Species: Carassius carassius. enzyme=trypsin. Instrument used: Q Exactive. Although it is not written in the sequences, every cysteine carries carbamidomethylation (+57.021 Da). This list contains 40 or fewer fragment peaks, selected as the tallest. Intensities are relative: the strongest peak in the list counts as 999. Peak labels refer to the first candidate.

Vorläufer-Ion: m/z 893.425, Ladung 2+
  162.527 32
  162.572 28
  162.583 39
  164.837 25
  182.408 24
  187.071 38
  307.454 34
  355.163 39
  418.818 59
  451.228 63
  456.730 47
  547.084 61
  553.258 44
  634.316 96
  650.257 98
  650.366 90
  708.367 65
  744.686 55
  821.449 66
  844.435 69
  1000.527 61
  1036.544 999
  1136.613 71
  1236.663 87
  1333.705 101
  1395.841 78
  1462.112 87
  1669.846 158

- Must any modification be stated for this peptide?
  Yes. Present: phosphorylation on S4.

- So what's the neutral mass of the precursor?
  The value is 1784.835 Da, the product of (m/z − 1.00728) and 2.

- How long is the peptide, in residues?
  It has 16 residues.

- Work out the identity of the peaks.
  y3 451.228, y6 708.367, y7 821.449, y9 1036.544, y11 1236.663, y12 1333.705, b2 187.071, b4-H3PO4 355.163, b6-H3PO4 553.258, prec-H3PO4 2+ 844.435

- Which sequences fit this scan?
  DAVS[Phospho]PTVSQLSAVFER - firm

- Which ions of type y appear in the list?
  y3, y6, y7, y9, y11 and y12.

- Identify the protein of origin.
  Neurabin-2-like (LOC113044384, A0A6P6JK82, Carassius auratus), residues 206 to 221; it is shared, with other genes numbering 1.